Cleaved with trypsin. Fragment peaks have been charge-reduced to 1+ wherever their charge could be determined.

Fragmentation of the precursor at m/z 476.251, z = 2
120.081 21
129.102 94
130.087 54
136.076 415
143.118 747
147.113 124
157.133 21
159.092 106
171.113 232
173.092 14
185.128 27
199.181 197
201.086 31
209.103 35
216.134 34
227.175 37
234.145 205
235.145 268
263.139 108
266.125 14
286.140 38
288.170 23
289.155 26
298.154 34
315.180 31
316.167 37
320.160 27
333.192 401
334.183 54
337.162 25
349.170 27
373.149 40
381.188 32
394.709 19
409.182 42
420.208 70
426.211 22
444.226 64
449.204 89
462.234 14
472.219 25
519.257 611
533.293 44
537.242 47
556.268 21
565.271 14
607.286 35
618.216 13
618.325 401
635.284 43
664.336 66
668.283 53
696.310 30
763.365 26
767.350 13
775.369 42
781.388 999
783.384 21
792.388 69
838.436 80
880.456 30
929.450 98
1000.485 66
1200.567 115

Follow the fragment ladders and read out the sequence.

Precursor at m/z 476.251 and 2+, hence neutral mass 950.487 Da.

From a start of water plus a proton (19.018), the y ions read from the C-terminal end:
y1 147.113: +128.095 = K
y2 333.192: +186.079 = W
y3 462.234: +129.042 = E
y4 519.257: +57.023 = G
y5 618.325: +99.068 = V
y6 781.388: +163.063 = Y
y7 880.456: +99.068 = V
Going from the last y ion to the whole peptide (MH+): 71.04 = A

The peptide AVYVGEWK is the match, with a theoretical mass of 950.486 Da.

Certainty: very strong
Marked peaks:
- 129.102: y1-H2O
- 130.087: y1-NH3
- 136.076: Imm-Y
- 143.118: a2
- 147.113: y1
- 159.092: Imm-W
- 171.113: b2
- 235.145: internal VY-CO
- 263.139: internal VY
- 286.140: internal VGE
- 315.180: y2-H2O
- 316.167: b3-H2O
- 320.160: internal YVG
- 333.192: y2
- 373.149: internal GEW
- 444.226: y3-H2O
- 449.204: internal YVGE
- 462.234: y3
- 472.219: internal VGEW
- 519.257: y4
- 618.325: y5
- 781.388: y6
- 880.456: y7